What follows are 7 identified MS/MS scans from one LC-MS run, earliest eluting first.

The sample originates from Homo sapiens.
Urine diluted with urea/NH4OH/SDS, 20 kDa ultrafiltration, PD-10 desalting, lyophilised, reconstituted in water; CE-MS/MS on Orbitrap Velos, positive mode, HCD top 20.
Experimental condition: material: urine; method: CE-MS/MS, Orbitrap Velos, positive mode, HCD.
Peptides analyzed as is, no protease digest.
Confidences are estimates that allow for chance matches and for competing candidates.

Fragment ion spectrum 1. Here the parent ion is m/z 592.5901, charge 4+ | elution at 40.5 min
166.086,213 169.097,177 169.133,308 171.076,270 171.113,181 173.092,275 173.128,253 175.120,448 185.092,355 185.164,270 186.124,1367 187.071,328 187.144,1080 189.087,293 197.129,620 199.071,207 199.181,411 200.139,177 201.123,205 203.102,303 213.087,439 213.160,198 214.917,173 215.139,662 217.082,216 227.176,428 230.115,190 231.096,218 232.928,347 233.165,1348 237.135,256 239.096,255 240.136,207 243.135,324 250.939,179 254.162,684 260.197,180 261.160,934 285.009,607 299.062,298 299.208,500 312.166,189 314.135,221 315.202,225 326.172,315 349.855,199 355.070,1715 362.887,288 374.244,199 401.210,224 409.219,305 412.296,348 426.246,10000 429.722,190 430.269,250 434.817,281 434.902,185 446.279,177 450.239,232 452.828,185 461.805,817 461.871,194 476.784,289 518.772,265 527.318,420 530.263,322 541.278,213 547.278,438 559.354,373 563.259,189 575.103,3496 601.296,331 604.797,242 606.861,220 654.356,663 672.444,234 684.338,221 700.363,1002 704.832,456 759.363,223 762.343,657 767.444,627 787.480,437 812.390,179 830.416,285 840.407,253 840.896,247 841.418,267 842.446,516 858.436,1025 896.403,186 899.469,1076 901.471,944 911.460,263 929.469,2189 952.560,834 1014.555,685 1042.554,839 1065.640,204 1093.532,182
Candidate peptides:
#1 VLRDTDTGALLFIGKILDPRGP (very strong, 99%)
Peak annotations: 173.09 is y2, 185.16 is a2, 213.16 is b2, 230.12 is internal TGA, 299.21 is internal IGK, 312.17 is y3-17, 326.17 is internal LDP, 374.24 is internal LLF, 401.21 is b7^2+, 409.22 is y4-17, 412.30 is internal IGKI, 426.25 is y4, 429.72 is b8^2+, 446.28 is internal FIGK, 476.78 is y9^2+, 541.28 is y5, 606.86 is y11^2+, 654.36 is y6, 700.36 is b6, 767.44 is y7, 858.44 is b8, 901.47 is a9, 911.46 is b9-18, 929.47 is b9, 952.56 is y9, 1014.56 is a10, 1042.55 is b10, 1065.64 is y10

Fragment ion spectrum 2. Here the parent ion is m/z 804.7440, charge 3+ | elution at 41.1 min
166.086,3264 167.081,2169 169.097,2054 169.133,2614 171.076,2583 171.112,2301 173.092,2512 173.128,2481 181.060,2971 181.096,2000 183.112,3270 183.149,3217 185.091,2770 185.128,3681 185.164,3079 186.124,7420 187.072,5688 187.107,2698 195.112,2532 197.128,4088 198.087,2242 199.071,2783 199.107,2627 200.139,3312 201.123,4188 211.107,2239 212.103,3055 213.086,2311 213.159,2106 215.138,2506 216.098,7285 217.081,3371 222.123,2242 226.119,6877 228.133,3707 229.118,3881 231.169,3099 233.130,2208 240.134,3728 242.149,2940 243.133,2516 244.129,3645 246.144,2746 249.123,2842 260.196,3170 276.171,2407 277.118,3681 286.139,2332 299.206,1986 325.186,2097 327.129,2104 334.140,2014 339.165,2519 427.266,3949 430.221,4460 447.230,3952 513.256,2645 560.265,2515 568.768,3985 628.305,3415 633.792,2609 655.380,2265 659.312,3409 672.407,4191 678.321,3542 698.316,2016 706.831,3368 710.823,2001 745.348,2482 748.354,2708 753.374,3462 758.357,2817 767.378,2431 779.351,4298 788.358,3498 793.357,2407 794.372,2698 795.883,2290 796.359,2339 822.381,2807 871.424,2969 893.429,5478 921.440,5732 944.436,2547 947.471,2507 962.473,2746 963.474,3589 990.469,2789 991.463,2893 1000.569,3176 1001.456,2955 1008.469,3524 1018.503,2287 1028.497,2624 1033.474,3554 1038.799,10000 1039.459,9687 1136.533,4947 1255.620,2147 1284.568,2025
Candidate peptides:
#1 KDSGRDYVSQFEGSALGKQLNL (very strong, 99%)
Peak annotations: 166.09 is b3^2+, 198.09 is internal GSA-18, 216.10 is internal GSA, 226.12 is b2-18, 228.13 is y2-18, 229.12 is y2-17, 242.15 is internal ALG, 244.13 is b2, 246.14 is y2, 299.21 is internal LGK, 334.14 is internal FEG, 427.27 is internal LGKQ, 560.27 is b10-17^2+, 568.77 is b10^2+, 633.79 is b11-17^2+, 655.38 is y6-17, 659.31 is b6, 672.41 is y6, 698.32 is b12-17^2+, 706.83 is b12^2+, 822.38 is b7, 921.44 is b8, 963.47 is b18^2+, 990.47 is b9-18, 991.46 is b9-17, 1000.57 is y10, 1008.47 is b9, 1018.50 is b19-18^2+, 1136.53 is b10

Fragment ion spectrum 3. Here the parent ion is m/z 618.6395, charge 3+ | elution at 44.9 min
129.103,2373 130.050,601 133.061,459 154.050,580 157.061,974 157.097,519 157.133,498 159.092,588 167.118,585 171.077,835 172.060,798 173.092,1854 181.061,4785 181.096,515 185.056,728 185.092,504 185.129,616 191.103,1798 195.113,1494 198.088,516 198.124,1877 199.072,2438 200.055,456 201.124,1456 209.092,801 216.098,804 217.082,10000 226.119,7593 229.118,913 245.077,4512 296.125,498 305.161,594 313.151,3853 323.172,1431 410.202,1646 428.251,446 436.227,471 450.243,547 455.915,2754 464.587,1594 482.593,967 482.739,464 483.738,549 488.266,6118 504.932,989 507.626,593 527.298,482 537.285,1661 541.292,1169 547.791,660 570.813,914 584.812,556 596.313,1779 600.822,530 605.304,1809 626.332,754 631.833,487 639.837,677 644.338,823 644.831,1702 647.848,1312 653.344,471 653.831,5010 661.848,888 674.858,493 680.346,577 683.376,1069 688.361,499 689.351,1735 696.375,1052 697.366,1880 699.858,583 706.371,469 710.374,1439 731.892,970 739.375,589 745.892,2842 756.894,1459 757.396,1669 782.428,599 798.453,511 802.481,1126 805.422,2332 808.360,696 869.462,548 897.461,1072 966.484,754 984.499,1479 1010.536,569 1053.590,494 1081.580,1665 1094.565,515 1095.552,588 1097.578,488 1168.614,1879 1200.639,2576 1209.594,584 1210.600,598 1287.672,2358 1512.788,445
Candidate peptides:
#1 DEPPQSPWDRVKDLAT (strong, 90%)
Peak annotations: 159.09 is imm. W, 173.09 is y2-18, 191.10 is y2, 217.08 is a2, 245.08 is b2, 313.15 is internal PQS, 323.17 is internal PPQ, 410.20 is internal PPQS, 428.25 is internal KDLA, 504.93 is y13^3+, 537.29 is y14^3+, 600.82 is y10^2+, 644.34 is y11^2+, 699.86 is y12-17^2+, 756.89 is y13^2+, 757.40 is y13^2+ 13C, 782.43 is internal PWDRVK, 802.48 is y7, 805.42 is y14^2+, 1200.64 is y10, 1287.67 is y11, 1512.79 is y13

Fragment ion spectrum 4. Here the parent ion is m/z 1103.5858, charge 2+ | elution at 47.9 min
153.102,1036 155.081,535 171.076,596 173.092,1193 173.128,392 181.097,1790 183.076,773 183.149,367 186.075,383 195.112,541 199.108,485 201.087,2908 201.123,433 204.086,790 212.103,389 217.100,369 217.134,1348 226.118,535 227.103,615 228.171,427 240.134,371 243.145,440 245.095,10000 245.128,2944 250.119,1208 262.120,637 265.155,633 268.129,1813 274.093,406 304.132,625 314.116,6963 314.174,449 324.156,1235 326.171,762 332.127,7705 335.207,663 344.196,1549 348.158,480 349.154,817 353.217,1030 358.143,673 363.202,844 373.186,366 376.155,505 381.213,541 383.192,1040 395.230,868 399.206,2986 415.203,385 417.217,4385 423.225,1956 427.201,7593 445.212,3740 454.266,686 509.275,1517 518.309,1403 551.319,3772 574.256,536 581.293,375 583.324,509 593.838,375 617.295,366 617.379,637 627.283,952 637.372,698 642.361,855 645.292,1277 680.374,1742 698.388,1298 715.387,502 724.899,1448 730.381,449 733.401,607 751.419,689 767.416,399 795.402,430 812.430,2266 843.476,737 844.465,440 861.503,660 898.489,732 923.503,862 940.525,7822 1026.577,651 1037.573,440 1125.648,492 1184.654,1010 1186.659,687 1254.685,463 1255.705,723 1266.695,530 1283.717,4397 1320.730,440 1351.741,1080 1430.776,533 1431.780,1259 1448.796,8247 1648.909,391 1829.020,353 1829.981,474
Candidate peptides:
#1 EAIPM[Oxidation]SIPPEVKFNKPFVF (very strong, 99%)
Peak annotations: 173.09 is a2, 183.08 is b2-18, 201.09 is b2, 265.16 is y2, 314.17 is b3, 509.28 is y4, 581.29 is b6-64, 617.30 is a6, 627.28 is b6-18, 637.37 is y5, 645.29 is b6, 724.90 is y12^2+, 751.42 is y6, 898.49 is y7, 1026.58 is y8, 1125.65 is y9, 1254.69 is y10, 1351.74 is y11, 1430.78 is y12-18, 1431.78 is y12-17, 1448.80 is y12, 1648.91 is y14

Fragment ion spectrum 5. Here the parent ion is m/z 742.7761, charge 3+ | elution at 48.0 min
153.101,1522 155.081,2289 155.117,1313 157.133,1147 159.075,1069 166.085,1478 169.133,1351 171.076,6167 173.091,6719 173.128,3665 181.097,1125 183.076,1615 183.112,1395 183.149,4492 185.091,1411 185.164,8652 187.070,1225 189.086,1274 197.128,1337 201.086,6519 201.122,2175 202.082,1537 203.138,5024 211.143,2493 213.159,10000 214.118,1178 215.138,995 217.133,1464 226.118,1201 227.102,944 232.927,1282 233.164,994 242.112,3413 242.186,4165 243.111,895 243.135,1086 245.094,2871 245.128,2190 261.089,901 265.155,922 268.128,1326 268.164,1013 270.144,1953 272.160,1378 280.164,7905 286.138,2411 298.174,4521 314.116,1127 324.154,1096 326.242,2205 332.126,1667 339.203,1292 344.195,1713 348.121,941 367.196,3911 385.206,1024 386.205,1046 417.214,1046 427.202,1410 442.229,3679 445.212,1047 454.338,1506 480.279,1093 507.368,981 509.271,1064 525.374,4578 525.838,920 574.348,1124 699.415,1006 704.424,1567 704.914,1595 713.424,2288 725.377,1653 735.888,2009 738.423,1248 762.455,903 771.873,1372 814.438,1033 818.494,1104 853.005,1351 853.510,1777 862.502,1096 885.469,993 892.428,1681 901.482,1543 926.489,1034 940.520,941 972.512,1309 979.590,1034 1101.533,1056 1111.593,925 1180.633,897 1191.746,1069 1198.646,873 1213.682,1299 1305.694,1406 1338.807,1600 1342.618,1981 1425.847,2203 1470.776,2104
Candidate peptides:
#1 LVLKAPDKNVIFSPLSISTAL (very strong, 99%)
Peak annotations: 185.16 is a2, 203.14 is y2, 213.16 is b2, 280.16 is internal SPL-18, 298.17 is internal SPL, 326.24 is b3, 385.21 is internal SPLS, 454.34 is b4, 507.37 is b5-18, 525.37 is b5, 704.91 is b13-17^2+, 713.42 is b13^2+, 818.49 is b15^2+, 853.01 is b16-18^2+, 853.51 is b16-18^2+ 13C, 979.59 is b9, 1191.75 is b11, 1338.81 is b12, 1425.85 is b13

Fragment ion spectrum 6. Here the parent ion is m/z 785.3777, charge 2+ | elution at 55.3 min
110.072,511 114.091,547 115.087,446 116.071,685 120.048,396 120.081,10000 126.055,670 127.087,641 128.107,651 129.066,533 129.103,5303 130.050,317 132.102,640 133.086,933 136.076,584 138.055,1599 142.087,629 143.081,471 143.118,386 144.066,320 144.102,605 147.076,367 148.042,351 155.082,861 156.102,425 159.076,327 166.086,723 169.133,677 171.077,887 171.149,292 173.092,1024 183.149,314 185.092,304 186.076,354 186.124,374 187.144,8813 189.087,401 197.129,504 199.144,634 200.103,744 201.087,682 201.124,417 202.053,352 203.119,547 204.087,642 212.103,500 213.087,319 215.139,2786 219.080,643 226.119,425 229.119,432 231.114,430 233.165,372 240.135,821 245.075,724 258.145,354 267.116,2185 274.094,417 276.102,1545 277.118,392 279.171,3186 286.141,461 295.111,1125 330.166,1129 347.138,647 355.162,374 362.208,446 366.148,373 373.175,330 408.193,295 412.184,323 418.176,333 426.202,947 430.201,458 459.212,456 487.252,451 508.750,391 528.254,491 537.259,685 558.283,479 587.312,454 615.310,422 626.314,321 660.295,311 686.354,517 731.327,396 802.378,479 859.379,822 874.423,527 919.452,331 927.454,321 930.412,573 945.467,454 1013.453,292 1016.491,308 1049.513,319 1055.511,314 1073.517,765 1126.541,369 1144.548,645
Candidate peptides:
#1 TIDEKGTEAAGAM[Oxidation]FL (very strong, 99%)
Peak annotations: 114.09 is y1-18, 115.09 is internal AA-28, 120.08 is imm. F, 129.07 is internal AG, 132.10 is y1, 143.08 is internal AA, 159.08 is internal GT, 173.09 is internal EA-28, 186.12 is internal KG, 187.14 is a2, 197.13 is b2-18, 200.10 is internal AAG, 201.09 is internal EA, 201.12 is internal ID-28, 215.14 is b2, 219.08 is internal AM[Oxidation], 229.12 is internal ID, 240.14 is internal EK-18, 245.08 is internal DE, 258.15 is internal EK, 267.12 is internal M[Oxidation]F-28, 276.10 is internal GAM[Oxidation], 279.17 is y2, 295.11 is internal M[Oxidation]F, 330.17 is b3, 347.14 is internal AGAM[Oxidation], 355.16 is internal DEK-18, 362.21 is y3-64, 366.15 is internal AM[Oxidation]F, 373.18 is internal DEK, 408.19 is y3-18, 426.20 is y3, 459.21 is b4, 508.75 is b10^2+, 528.25 is b11-18^2+, 537.26 is b11^2+, 587.31 is b5, 626.31 is b6-18, 874.42 is b8, 919.45 is y10-64, 927.45 is b9-18, 945.47 is b9, 1016.49 is b10, 1055.51 is b11-18, 1073.52 is b11, 1126.54 is b12-18, 1144.55 is b12

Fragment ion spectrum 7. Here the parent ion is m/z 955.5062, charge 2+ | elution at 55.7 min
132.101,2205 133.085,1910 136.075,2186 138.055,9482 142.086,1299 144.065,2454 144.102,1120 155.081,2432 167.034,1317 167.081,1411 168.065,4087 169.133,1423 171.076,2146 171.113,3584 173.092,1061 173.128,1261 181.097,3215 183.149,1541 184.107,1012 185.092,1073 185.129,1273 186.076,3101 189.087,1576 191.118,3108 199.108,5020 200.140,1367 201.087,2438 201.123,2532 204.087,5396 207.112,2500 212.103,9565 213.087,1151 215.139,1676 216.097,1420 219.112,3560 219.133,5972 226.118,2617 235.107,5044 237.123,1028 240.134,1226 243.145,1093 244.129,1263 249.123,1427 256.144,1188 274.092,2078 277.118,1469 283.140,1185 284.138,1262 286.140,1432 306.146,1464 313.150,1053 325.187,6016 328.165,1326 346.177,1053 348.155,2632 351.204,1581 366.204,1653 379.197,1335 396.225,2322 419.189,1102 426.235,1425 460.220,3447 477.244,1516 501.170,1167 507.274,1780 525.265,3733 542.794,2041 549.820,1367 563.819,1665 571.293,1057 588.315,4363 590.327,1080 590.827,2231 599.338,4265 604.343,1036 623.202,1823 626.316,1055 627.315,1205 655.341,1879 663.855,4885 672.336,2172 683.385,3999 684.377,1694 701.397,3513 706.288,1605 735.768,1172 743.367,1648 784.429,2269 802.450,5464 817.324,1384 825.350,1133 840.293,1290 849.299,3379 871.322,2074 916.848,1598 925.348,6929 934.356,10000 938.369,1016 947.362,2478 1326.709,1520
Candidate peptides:
#1 PTFNKITPNLAEFAFSL (very strong, 99%)
Peak annotations: 132.10 is y1, 171.11 is a2, 181.10 is b2-18, 199.11 is b2, 201.12 is y2-18, 219.13 is y2, 306.15 is internal AFS, 313.15 is internal TPN, 325.19 is internal PNL, 328.17 is b3-18, 346.18 is b3, 348.16 is internal AEF, 366.20 is y3, 396.23 is internal PNLA, 426.24 is internal ITPN, 460.22 is b4, 507.27 is b9^2+, 525.27 is internal PNLAE, 563.82 is b10^2+, 571.29 is b5-17, 588.32 is b5, 590.33 is b11-18^2+, 590.83 is b11-17^2+, 599.34 is b11^2+, 655.34 is b12-17^2+, 663.86 is b12^2+, 672.34 is internal PNLAEF, 683.39 is b6-18, 684.38 is b6-17, 701.40 is b6, 784.43 is b7-18, 802.45 is b7, 1326.71 is b12